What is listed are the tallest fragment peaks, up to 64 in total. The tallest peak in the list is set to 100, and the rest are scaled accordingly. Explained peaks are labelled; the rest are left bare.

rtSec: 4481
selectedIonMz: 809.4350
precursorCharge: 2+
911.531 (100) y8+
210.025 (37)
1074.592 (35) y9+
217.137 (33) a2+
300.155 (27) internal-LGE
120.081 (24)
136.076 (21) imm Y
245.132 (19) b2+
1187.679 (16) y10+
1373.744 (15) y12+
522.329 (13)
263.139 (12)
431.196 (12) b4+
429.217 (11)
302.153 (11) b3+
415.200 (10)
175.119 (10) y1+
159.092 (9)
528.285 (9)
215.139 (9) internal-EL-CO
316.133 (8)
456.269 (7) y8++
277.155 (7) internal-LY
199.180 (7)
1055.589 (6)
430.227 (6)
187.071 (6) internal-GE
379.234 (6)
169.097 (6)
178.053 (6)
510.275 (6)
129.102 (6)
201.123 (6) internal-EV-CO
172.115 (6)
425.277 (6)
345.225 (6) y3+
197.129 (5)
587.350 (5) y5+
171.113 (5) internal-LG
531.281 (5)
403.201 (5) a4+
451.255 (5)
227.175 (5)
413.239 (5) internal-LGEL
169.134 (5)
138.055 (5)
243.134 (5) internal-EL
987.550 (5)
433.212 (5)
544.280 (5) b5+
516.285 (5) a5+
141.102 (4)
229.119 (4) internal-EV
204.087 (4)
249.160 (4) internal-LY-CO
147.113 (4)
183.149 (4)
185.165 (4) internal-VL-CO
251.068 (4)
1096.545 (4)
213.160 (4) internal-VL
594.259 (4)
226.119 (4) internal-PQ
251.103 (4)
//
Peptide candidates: {"MLGELYPQVLEVAR": "99%"}
Calculated mass: 1616.8596 Da
Precursor mass error: -2.6 ppm
Intensity explained: 60%
Bond coverage: 8 of 13
Protein match: Uncharacterized protein (PLOB_00008585, A0ABN8QSB9)
Protein positions: 388-401
Species: Porites lobata
Precursor neutral mass: 1616.855 Da
Order taken from the database: M1-L2, P7-V9, L10-E11, V12-A13

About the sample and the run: Source species: Porites lobata. Enzymatic digestion was performed using trypsin. Instrument: Q Exactive (fragmentation by HCD).